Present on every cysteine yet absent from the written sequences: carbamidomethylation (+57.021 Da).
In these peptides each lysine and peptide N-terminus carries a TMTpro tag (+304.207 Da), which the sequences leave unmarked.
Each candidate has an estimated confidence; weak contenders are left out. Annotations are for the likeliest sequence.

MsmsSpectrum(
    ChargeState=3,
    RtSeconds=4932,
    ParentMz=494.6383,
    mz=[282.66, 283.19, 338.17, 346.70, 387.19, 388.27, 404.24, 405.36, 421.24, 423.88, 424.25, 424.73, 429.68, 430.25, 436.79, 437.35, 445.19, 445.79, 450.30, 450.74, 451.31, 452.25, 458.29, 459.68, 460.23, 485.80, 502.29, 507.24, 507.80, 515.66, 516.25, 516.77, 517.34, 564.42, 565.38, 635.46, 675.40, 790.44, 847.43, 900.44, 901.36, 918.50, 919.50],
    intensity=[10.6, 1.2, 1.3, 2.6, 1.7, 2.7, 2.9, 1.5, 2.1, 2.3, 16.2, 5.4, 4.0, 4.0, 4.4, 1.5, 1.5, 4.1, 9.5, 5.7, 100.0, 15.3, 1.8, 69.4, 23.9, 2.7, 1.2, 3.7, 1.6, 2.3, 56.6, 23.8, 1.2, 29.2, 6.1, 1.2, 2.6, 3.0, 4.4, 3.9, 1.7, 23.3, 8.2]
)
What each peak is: y2++ (282.66), y4++ (346.70), y5++ (404.24), b5++ (424.25), b6-H2O++ (450.74), y1 (451.31), y1 isotope (452.25), b6++ (459.68), b7-H2O++ (507.24), b7++ (516.25), y2 (564.42), y2 isotope (565.38), y3 (635.46), b3 (675.40), b4 (790.44), b5 (847.43), b6-H2O (900.44), b6-H2O isotope (901.36), b6 (918.50), b6 isotope (919.50)
Candidate: AWLDGALK (99%)
PTMs: only the fixed ones | Matched intensity: 78% | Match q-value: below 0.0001 | Organism: Streptomyces formicae | Neutral mass: 1480.893 Da | Stretches of unproven order: A1-L3

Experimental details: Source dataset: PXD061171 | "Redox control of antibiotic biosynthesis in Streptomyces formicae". The material is from Streptomyces formicae. Conditions of this sample: material: whole-cell biomass; medium: SFM agar; time: 5 days growth. Proteolytic enzyme: trypsin. The fragmentation method was CID, and the measurements were made on Orbitrap Eclipse. Expect fragment mass errors of up to 0.5 m/z.